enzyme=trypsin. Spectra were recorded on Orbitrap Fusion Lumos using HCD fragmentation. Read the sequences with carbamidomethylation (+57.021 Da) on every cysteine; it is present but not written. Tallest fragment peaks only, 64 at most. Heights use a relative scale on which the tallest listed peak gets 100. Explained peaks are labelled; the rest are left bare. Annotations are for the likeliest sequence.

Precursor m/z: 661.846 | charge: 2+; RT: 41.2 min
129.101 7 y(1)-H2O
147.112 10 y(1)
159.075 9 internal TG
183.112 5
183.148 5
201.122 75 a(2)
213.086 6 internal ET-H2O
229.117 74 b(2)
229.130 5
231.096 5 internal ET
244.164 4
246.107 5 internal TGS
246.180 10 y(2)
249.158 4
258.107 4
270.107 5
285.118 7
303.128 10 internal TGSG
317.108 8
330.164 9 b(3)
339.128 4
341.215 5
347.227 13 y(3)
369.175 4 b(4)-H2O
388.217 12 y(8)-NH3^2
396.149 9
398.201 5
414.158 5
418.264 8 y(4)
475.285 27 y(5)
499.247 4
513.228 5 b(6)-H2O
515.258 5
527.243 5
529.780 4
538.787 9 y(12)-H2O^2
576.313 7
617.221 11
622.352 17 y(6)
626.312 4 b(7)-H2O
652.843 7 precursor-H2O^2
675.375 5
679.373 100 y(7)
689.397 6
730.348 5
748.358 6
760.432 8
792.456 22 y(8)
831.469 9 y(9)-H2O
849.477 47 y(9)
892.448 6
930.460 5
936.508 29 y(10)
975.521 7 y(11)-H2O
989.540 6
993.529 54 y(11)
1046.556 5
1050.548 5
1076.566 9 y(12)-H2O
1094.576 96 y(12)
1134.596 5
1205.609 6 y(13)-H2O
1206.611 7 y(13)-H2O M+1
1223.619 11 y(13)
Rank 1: VETGSGIGFGATVK 99%
Chemical formula: C58H95N15O20
Calculated monoisotopic mass: 1321.6878 Da
Explained intensity: 81%
Backbone bonds with an ion: 13 of 13
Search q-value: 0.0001
Observed mass: 1321.677 Da